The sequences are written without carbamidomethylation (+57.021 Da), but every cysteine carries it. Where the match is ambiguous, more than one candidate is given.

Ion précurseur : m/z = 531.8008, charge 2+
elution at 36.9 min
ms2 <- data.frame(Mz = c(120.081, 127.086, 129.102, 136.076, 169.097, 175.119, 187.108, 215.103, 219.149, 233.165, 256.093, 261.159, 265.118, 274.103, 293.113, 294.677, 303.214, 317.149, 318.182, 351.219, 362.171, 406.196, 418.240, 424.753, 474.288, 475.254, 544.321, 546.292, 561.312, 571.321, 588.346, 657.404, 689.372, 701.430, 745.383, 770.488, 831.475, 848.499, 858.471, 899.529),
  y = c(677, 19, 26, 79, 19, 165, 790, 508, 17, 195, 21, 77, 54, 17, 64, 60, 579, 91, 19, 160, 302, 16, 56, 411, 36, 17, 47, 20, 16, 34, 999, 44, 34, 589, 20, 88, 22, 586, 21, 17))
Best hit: DVFLGLDKR (confidence 99%)
Chemical formula: C48H79N13O14 | Bonds covered: 7 of 8 | Observed mass: 1061.587 Da
Matched peaks:
120.08,immonium F
175.12,y1
187.11,a2
215.10,b2
233.17,internal-FL-28
261.16,internal-FL
294.68,y5^2+
303.21,y2
318.18,internal-FLG
351.22,y6^2+
362.17,b3
418.24,y3
424.75,y7^2+
474.29,y8^2+
475.25,b4
571.32,y5-17
588.35,y5
701.43,y6
831.48,y7-17
848.50,y7

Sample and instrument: Digestion enzyme: trypsin. Precursors were fragmented using HCD; instrument: Orbitrap Exploris 480.